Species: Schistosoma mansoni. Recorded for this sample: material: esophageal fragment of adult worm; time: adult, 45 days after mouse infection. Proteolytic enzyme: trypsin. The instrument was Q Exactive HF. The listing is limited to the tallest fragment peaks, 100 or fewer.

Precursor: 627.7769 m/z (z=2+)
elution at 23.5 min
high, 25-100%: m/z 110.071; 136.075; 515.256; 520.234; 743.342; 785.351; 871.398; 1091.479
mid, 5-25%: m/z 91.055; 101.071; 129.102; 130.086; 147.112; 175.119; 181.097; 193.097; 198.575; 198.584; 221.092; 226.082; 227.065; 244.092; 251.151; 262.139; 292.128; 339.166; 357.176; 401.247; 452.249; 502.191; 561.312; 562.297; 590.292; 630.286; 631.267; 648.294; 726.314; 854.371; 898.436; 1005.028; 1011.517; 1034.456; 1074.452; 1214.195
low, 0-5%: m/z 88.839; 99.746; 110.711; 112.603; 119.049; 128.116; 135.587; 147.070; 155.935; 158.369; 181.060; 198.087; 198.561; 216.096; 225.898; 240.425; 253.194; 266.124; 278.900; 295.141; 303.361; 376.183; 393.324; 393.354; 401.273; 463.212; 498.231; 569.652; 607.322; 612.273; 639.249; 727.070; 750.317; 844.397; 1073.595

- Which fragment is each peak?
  {"175.119": "y1", "515.256": "y4", "743.342": "y6", "871.398": "y7", "1034.456": "y8", "1091.479": "y9", "221.092": "b2", "498.231": "y4-NH3", "612.273": "y5-NH3", "726.314": "y6-NH3", "854.371": "y7-NH3", "1074.452": "y9-NH3", "193.097": "a2", "292.128": "int(YQ)", "101.071": "imm. Q", "136.075": "imm. Y"}

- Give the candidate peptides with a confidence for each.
  1) YGYQNNPNER	99%
Probable co-eluting peptide: QDLLHQGSNDK (2+, m/z 627.81): y1 147.112, b2 244.092, y2 262.139, b3 357.176, y3 376.183, y4 463.212, y5 520.234, b5 607.322, y6 648.294, y7 785.351, y8 898.436, y9 1011.517